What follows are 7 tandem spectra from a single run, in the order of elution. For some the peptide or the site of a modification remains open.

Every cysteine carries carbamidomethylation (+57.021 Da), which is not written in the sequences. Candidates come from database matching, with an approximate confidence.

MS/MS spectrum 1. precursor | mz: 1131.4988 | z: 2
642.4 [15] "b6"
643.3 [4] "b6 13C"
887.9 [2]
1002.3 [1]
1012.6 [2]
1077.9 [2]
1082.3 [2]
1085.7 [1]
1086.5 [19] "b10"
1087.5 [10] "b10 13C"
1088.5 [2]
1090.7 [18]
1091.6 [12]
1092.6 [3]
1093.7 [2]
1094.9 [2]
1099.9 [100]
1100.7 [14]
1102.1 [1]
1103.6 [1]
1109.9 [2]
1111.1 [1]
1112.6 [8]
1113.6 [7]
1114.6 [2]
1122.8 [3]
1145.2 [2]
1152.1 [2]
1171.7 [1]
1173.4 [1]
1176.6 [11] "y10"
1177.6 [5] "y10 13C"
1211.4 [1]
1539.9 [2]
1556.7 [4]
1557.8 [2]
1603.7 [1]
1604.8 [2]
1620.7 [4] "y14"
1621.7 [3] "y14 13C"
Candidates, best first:
1. RGVITDQNSDGYCQTGTM[Oxidation]SR	uncertain, 60%

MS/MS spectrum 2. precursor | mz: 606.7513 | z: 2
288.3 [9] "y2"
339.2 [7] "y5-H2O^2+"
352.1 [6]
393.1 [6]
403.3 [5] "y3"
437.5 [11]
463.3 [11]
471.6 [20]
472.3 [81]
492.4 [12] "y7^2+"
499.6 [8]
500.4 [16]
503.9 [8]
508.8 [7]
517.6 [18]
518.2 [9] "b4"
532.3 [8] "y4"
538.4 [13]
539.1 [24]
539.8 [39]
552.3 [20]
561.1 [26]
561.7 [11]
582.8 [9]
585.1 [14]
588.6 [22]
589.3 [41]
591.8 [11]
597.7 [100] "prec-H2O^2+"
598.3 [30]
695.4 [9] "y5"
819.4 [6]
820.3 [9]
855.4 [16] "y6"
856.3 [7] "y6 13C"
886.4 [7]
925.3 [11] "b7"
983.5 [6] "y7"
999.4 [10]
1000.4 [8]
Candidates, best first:
1. NDQCYEDIR	probable, 95%
Precursor error: +0.3 ppm
Organism: Homo sapiens
Order not shown by the fragments: N1-D2, I8-R9

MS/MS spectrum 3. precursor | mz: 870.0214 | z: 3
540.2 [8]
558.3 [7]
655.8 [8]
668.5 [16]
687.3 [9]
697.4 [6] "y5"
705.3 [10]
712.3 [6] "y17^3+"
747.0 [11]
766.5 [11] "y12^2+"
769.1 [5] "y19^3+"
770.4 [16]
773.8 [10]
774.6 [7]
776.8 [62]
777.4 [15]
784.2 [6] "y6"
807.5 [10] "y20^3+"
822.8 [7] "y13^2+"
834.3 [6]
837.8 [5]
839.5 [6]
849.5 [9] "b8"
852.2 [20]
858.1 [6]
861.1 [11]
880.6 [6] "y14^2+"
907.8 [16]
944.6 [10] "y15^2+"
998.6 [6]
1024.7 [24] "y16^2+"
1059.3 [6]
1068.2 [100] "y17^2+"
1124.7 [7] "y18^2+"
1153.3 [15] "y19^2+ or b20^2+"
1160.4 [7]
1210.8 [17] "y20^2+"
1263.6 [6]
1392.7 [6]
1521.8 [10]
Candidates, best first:
1. TSDGLSCQDINECQESSPCHQR	secure, 99%
Precursor error: +1.5 ppm
Organism: Homo sapiens
Order not shown by the fragments: T1-S2, N11-S16, P18-R22

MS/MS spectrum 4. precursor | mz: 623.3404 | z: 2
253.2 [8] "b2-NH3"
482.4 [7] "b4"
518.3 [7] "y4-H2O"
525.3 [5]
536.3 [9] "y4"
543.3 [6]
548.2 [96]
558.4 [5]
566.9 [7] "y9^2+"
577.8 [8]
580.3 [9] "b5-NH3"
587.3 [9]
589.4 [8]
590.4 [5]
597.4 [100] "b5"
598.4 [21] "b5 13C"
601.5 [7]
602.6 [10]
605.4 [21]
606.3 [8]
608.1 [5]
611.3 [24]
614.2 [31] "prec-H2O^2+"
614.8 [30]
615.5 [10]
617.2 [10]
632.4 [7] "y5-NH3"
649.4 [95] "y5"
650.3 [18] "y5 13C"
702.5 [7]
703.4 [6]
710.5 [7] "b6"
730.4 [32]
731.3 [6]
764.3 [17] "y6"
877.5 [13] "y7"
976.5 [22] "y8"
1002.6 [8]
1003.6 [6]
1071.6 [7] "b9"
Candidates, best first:
1. LRVLDLSCNR	secure, 99%
Precursor error: +0.2 ppm
Organism: Homo sapiens
Order not shown by the fragments: S7-N9

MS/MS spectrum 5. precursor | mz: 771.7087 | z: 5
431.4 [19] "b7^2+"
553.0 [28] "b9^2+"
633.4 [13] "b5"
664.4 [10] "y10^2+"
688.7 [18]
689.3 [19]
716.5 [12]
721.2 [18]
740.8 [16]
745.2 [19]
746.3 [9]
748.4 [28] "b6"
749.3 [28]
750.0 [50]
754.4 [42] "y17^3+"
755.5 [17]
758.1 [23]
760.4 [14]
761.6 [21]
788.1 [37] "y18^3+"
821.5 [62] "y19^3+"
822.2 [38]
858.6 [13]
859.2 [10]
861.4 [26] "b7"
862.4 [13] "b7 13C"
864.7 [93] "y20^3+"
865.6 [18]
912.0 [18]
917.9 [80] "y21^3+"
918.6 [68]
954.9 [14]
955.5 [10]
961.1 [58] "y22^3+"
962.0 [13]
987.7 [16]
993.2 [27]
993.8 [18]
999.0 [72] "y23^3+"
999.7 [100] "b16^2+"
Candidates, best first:
1. SRTCQDINECETTNECREDEMCWNYHGGFR	probable, 90%
Precursor error: +1.0 ppm
Organism: Homo sapiens
Order not shown by the fragments: S1-Q5, N14-C16, R17-E20, M21-R30

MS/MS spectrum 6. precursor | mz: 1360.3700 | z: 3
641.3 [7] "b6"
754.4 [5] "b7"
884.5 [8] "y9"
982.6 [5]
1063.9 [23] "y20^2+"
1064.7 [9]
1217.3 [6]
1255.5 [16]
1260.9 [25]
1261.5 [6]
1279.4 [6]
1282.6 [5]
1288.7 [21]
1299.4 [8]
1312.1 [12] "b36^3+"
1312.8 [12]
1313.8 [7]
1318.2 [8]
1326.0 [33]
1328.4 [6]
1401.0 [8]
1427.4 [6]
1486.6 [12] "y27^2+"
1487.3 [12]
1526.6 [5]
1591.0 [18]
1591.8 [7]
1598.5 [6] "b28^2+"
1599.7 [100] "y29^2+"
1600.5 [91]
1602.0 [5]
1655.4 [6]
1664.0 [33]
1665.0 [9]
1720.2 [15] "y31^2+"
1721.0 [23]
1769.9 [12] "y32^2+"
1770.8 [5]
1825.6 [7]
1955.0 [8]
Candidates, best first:
1. NADLQVLKPEPELVYEDLRGSVTFHCALGPEVANVAK	uncertain, 60%

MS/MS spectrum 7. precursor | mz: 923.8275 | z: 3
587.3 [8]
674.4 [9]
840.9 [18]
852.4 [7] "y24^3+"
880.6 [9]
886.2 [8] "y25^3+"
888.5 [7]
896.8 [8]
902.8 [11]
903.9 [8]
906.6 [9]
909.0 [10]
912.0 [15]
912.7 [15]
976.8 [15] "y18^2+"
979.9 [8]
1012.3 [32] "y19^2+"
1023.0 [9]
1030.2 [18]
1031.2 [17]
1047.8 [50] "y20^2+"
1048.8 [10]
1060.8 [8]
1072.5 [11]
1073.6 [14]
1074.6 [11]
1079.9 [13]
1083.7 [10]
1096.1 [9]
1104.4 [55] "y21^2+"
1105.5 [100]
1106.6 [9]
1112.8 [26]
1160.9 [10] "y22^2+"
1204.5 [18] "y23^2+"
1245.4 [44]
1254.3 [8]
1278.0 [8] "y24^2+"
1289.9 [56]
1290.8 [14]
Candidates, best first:
1. NTM[Oxidation]SLLAANNLLAGLRGEPMPSELKL	probable, 90%
Precursor error: +1.5 ppm
Organism: Homo sapiens
Order not shown by the fragments: N9-L26

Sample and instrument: The biological source of the sample is Homo sapiens. Sample details: method: Orbitrap Fusion Lumos, trypsin digest, CID. Enzyme: trypsin. The fragments were produced by CID. Low-resolution MS/MS; allow 0.5 m/z on fragment masses.